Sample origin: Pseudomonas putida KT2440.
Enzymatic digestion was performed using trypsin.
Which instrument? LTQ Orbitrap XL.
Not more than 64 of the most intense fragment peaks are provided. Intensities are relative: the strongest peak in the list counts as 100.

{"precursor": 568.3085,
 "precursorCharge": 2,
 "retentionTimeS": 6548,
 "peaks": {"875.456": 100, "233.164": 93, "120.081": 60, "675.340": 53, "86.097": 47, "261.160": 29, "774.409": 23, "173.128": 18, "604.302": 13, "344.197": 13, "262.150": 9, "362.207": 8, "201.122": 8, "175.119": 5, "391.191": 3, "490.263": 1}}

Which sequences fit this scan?
FITVANVESR (confidence 0.99)

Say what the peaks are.
  875.456 y8
  233.164 a2
  120.081 immonium F
  675.340 y6
  86.097 immonium L/I
  261.160 b2
  774.409 y7
  173.128 TV-28 internal
  604.302 y5
  344.197 b3-18
  262.150 y2
  362.207 b3
  201.122 TV internal
  175.119 y1
  391.191 y3
  490.263 y4

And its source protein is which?
Glycine--tRNA ligase beta subunit (glyS, Q88RR9), residues 296 to 305.

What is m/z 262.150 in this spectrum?
m/z 262.150 is assigned as y2, that is, the last 2 residues (SR), charge 1+.

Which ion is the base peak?
What appears at m/z 875.456 is y8, namely the last 8 residues (TVANVESR), charge 1+.

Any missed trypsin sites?
Count: 0.